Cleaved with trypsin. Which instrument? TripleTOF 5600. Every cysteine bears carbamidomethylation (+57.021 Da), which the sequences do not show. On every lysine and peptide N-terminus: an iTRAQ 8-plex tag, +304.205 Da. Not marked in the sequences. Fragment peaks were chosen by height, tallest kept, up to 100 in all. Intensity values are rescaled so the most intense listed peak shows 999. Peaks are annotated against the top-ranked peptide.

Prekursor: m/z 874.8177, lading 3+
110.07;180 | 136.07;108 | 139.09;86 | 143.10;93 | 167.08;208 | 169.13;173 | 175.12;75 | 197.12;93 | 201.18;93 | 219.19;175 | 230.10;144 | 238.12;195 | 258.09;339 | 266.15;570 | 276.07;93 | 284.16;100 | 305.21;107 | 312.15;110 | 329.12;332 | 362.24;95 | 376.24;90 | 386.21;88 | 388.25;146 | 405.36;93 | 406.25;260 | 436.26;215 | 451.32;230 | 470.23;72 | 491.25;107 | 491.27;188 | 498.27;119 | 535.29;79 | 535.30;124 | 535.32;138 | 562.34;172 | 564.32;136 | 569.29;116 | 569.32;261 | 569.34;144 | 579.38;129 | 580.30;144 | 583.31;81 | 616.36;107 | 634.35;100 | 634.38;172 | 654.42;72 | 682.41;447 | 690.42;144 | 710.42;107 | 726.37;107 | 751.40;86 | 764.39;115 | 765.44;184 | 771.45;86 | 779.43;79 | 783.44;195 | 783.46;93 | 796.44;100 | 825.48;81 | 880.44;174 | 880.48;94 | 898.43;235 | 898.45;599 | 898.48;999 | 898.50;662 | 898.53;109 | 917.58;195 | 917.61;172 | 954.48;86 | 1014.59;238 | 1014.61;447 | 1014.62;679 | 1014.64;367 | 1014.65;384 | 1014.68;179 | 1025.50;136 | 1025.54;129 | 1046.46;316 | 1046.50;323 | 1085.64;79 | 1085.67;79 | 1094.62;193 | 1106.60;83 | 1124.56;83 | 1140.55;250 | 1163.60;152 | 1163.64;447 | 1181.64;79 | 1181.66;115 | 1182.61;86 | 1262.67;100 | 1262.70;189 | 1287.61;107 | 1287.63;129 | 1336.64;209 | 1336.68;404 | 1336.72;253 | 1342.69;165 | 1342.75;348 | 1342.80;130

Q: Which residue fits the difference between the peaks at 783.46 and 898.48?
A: They sit 115.02 apart, and that matches aspartate (D) (residue mass 115.03).

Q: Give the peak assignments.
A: 451.32: y1 +K, 579.38: y2 +Q, 917.58: y5 +PLQ, 1014.62: y6 +P, 1085.67: y7 +A, 1342.75: y9 +PC, 569.32: b2 +TY, 682.41: b3 +I, 783.46: b4 +T, 898.48: b5 +D, 1094.62: b7 +PV, 1181.64: b8 +S, 562.34: y2-NH3, 690.42: y3-NH3, 765.44: b4-H2O, 880.48: b5-H2O, 1163.64: b8-H2O, 1262.70: b9-H2O, 654.42: a3, 266.15: APP internal, 284.16: PVS internal, 136.07: immonium Y

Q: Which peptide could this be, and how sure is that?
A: TYITDPVSVPCAPPLQQK
Conf.: high

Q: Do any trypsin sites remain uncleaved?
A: None present.